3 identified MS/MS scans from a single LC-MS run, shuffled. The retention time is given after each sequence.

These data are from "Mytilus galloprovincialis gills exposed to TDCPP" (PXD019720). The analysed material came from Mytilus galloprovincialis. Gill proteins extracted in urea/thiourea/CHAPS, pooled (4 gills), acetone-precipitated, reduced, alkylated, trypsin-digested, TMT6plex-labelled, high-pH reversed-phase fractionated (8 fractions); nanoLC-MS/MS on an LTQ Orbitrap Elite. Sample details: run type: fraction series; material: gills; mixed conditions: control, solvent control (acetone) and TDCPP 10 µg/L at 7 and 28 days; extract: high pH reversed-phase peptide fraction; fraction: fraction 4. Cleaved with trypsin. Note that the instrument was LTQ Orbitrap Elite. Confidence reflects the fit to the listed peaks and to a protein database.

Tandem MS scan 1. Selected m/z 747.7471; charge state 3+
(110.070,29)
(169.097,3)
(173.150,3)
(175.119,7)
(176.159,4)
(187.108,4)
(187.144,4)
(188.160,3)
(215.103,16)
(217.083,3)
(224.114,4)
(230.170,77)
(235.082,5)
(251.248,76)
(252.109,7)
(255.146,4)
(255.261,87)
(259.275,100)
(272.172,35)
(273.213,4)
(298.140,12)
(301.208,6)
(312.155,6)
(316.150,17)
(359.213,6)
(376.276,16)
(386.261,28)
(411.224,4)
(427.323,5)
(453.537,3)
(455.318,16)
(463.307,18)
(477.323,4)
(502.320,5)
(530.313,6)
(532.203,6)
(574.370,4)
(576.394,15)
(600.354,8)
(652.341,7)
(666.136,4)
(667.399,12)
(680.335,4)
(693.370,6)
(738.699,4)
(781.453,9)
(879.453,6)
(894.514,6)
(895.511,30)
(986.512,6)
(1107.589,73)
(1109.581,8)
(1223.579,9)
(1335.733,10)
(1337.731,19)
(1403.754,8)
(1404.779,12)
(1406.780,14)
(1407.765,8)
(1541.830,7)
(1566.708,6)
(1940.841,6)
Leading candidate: VDTINHPK[TMT6plex]PDFGDISK[TMT6plex], firm, 99%
Peaks accounted for:
(110.070,29) "immonium H"
(169.097,3) "n/a"
(173.150,3) "n/a"
(175.119,7) "n/a"
(176.159,4) "n/a"
(187.108,4) "a(2)"
(187.144,4) "n/a"
(188.160,3) "n/a"
(215.103,16) "b(2)"
(217.083,3) "n/a"
(224.114,4) "n/a"
(230.170,77) "whole tag"
(235.082,5) "n/a"
(251.248,76) "n/a"
(252.109,7) "n/a"
(255.146,4) "n/a"
(255.261,87) "n/a"
(259.275,100) "n/a"
(272.172,35) "n/a"
(273.213,4) "n/a"
(298.140,12) "b(3)-H2O"
(301.208,6) "n/a"
(312.155,6) "n/a"
(316.150,17) "b(3)"
(359.213,6) "n/a"
(376.276,16) "y(1)"
(386.261,28) "n/a"
(411.224,4) "b(4)-H2O"
(427.323,5) "n/a"
(453.537,3) "n/a"
(455.318,16) "n/a"
(463.307,18) "y(2)"
(477.323,4) "n/a"
(502.320,5) "n/a"
(530.313,6) "n/a"
(532.203,6) "int PDFGD"
(574.370,4) "n/a"
(576.394,15) "y(3)"
(600.354,8) "n/a"
(652.341,7) "a(6)"
(666.136,4) "n/a"
(667.399,12) "int PK[TMT6plex]PD"
(680.335,4) "b(6)"
(693.370,6) "n/a"
(738.699,4) "n/a"
(781.453,9) "y(10) 2+"
(879.453,6) "n/a"
(894.514,6) "n/a"
(895.511,30) "y(6)"
(986.512,6) "n/a"
(1107.589,73) "y(8)"
(1109.581,8) "n/a"
(1223.579,9) "n/a"
(1335.733,10) "n/a"
(1337.731,19) "n/a"
(1403.754,8) "n/a"
(1404.779,12) "n/a"
(1406.780,14) "n/a"
(1407.765,8) "n/a"
(1541.830,7) "n/a"
(1566.708,6) "n/a"
(1940.841,6) "n/a"
Eluted at 97.8 min

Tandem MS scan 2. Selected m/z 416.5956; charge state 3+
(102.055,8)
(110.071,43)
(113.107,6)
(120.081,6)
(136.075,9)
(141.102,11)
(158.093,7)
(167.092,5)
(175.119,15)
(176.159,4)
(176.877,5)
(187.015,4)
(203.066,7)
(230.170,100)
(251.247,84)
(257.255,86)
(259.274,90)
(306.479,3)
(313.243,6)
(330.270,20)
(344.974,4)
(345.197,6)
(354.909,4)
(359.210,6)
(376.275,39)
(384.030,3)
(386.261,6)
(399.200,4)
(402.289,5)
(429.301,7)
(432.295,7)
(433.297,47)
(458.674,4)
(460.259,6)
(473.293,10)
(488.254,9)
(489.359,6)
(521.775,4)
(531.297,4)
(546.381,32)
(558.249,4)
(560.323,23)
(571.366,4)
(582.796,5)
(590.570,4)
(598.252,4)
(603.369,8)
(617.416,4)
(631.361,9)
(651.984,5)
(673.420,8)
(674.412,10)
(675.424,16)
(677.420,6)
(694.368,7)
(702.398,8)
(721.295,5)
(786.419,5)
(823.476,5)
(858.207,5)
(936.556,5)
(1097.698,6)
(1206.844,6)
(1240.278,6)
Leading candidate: SDK[TMT6plex]AALGK[TMT6plex], firm, 99%
Peaks accounted for:
(102.055,8) "n/a"
(110.071,43) "n/a"
(113.107,6) "n/a"
(120.081,6) "n/a"
(136.075,9) "n/a"
(141.102,11) "n/a"
(158.093,7) "n/a"
(167.092,5) "n/a"
(175.119,15) "n/a"
(176.159,4) "n/a"
(176.877,5) "n/a"
(187.015,4) "n/a"
(203.066,7) "b(2)"
(230.170,100) "whole tag"
(251.247,84) "n/a"
(257.255,86) "n/a"
(259.274,90) "n/a"
(306.479,3) "n/a"
(313.243,6) "n/a"
(330.270,20) "n/a"
(344.974,4) "n/a"
(345.197,6) "n/a"
(354.909,4) "n/a"
(359.210,6) "n/a"
(376.275,39) "y(1)"
(384.030,3) "n/a"
(386.261,6) "n/a"
(399.200,4) "n/a"
(402.289,5) "n/a"
(429.301,7) "n/a"
(432.295,7) "n/a"
(433.297,47) "y(2)"
(458.674,4) "n/a"
(460.259,6) "n/a"
(473.293,10) "n/a"
(488.254,9) "n/a"
(489.359,6) "n/a"
(521.775,4) "n/a"
(531.297,4) "n/a"
(546.381,32) "y(3)"
(558.249,4) "n/a"
(560.323,23) "b(3)"
(571.366,4) "n/a"
(582.796,5) "n/a"
(590.570,4) "n/a"
(598.252,4) "n/a"
(603.369,8) "a(4)"
(617.416,4) "y(4)"
(631.361,9) "b(4)"
(651.984,5) "n/a"
(673.420,8) "n/a"
(674.412,10) "n/a"
(675.424,16) "n/a"
(677.420,6) "n/a"
(694.368,7) "n/a"
(702.398,8) "b(5)"
(721.295,5) "n/a"
(786.419,5) "n/a"
(823.476,5) "n/a"
(858.207,5) "n/a"
(936.556,5) "n/a"
(1097.698,6) "n/a"
(1206.844,6) "n/a"
(1240.278,6) "n/a"
Eluted at 48.7 min

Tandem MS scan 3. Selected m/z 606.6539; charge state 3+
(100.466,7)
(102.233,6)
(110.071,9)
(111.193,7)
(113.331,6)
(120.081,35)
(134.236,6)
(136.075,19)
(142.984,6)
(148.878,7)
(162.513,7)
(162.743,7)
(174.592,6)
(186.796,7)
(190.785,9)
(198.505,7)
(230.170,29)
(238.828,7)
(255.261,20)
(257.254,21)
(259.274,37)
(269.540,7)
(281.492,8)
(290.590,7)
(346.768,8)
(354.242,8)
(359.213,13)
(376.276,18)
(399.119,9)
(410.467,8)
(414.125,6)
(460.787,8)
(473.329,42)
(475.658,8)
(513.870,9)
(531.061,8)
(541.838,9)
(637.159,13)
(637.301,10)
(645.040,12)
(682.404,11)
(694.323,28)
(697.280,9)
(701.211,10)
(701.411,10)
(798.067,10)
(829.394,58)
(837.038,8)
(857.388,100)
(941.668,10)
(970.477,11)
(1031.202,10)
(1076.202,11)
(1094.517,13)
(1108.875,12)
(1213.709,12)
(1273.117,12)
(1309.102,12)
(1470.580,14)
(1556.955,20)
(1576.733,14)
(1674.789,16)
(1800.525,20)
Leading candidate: [TMT6plex]-EYN[Deamidated]GYLFGGNPK[TMT6plex], firm, 98%
Peaks accounted for:
(100.466,7) "n/a"
(102.233,6) "n/a"
(110.071,9) "n/a"
(111.193,7) "n/a"
(113.331,6) "n/a"
(120.081,35) "immonium F"
(134.236,6) "n/a"
(136.075,19) "immonium Y"
(142.984,6) "n/a"
(148.878,7) "n/a"
(162.513,7) "n/a"
(162.743,7) "n/a"
(174.592,6) "n/a"
(186.796,7) "n/a"
(190.785,9) "n/a"
(198.505,7) "n/a"
(230.170,29) "whole tag"
(238.828,7) "n/a"
(255.261,20) "n/a"
(257.254,21) "n/a"
(259.274,37) "n/a"
(269.540,7) "n/a"
(281.492,8) "n/a"
(290.590,7) "n/a"
(346.768,8) "n/a"
(354.242,8) "n/a"
(359.213,13) "b(1)"
(376.276,18) "y(1)"
(399.119,9) "n/a"
(410.467,8) "n/a"
(414.125,6) "n/a"
(460.787,8) "n/a"
(473.329,42) "y(2)"
(475.658,8) "n/a"
(513.870,9) "n/a"
(531.061,8) "n/a"
(541.838,9) "n/a"
(637.159,13) "n/a"
(637.301,10) "b(3)"
(645.040,12) "n/a"
(682.404,11) "n/a"
(694.323,28) "b(4)"
(697.280,9) "n/a"
(701.211,10) "n/a"
(701.411,10) "y(5)"
(798.067,10) "n/a"
(829.394,58) "a(5)"
(837.038,8) "n/a"
(857.388,100) "b(5)"
(941.668,10) "n/a"
(970.477,11) "b(6)"
(1031.202,10) "n/a"
(1076.202,11) "n/a"
(1094.517,13) "n/a"
(1108.875,12) "n/a"
(1213.709,12) "n/a"
(1273.117,12) "n/a"
(1309.102,12) "n/a"
(1470.580,14) "n/a"
(1556.955,20) "n/a"
(1576.733,14) "n/a"
(1674.789,16) "n/a"
(1800.525,20) "n/a"
Eluted at 139.8 min